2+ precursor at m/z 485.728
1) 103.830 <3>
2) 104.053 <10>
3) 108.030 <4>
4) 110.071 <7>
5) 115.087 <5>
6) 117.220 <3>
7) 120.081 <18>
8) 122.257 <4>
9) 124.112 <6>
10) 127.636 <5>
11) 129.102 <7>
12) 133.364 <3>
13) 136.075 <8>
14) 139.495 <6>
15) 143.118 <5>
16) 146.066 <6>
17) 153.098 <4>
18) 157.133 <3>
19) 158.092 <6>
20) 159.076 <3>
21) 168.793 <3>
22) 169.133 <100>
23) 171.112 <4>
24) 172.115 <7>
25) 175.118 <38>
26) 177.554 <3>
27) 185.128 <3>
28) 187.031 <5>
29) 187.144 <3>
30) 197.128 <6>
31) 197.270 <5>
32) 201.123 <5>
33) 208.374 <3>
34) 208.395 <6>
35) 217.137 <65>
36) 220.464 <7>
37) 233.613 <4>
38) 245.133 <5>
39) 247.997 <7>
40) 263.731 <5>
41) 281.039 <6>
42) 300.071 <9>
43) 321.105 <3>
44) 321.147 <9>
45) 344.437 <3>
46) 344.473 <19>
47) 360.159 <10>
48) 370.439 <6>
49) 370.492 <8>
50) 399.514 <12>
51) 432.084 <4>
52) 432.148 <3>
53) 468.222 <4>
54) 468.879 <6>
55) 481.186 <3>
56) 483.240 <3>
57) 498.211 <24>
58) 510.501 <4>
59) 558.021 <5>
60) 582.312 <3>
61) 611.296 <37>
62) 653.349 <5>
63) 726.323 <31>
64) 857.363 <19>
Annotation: 175.118 -> y1 +R; 498.211 -> y4 +GCY; 611.296 -> y5 +L; 726.323 -> y6 +D; 857.363 -> y7 +M; 245.133 -> b2 +LM; 360.159 -> b3 +D; 158.092 -> y1-NH3; 481.186 -> y4-NH3; 217.137 -> a2; 143.118 -> internal LG-CO; 171.112 -> internal LG; 104.053 -> imm(M); 136.075 -> imm(Y)
ID: LMDLGCYR
Match confidence: very high, 99%
Next best: n/a
PTMs: none
Calculated mass: 969.4412 Da
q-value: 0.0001
Order taken from the database: G5-Y7

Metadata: Protein cleavage by trypsin. MS instrument: Q Exactive.